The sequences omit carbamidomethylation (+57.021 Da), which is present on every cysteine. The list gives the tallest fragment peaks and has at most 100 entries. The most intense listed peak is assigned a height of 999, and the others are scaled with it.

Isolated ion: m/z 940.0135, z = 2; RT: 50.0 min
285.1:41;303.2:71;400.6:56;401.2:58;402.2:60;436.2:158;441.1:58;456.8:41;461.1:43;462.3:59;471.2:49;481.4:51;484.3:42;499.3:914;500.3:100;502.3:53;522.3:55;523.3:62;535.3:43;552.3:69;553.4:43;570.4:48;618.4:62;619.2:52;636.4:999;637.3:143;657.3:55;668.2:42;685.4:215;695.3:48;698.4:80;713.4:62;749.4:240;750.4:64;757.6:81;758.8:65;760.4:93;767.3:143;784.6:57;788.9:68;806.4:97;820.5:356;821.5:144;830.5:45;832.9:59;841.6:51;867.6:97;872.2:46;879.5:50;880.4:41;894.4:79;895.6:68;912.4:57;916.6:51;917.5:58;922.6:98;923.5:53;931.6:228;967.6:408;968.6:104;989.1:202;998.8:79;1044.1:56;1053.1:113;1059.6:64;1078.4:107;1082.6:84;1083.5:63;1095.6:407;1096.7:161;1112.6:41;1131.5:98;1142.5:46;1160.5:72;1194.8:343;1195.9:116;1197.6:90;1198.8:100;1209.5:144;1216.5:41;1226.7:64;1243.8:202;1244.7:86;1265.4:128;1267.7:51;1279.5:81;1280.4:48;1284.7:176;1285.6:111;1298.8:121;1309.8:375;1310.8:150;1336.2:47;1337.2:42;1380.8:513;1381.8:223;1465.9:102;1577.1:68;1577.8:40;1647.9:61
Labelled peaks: 303.2 y3, 402.2 y4, 499.3 y5, 636.4 y6, 749.4 y7, 820.5 y8, 967.6 y9, 484.3 y9^2+, 1095.6 y10, 1194.8 y11, 1309.8 y12, 1465.9 y14, 471.2 b5, 570.4 b6, 685.4 b7, 784.6 b8, 912.4 b9, 1059.6 b10, 1243.8 b12, 1380.8 b13, 285.1 y3-H2O, 481.4 y5-H2O, 618.4 y6-H2O, 552.3 b6-H2O, 894.4 b9-H2O, 1112.6 b11-H2O, 1226.7 b12-NH3, 657.3 a7, 500.3 y5 iso1, 637.3 y6 iso1, 750.4 y7 iso1, 821.5 y8 iso1, 968.6 y9 iso1, 1096.7 y10 iso1, 1195.9 y11 iso1, 1244.7 b12 iso1, 1310.8 y12 iso1, 1381.8 b13 iso1
Plausible peptides:
* LTAQGVDVQFAIHPVAGR, 99%
PTMs: none | Chemical formula: C84H135N25O24 | Mass error: +0.7 ppm | Matched intensity: 60% | Cleavages seen: 12 of 17 | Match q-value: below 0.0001 | Source protein: NAD(P) transhydrogenase subunit beta (pntB, U1EVK0) | Protein positions: 336-353 | Measured neutral mass: 1878.012 Da | Stretches of unproven order: L1-Q4, A16-R18

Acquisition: The biological material was derived from Cutibacterium granulosum DSM 20700. Enzyme: trypsin. Spectra were acquired by CID fragmentation; the instrument was Orbitrap Fusion Lumos. The fragment scans are low resolution (about ±0.5 m/z).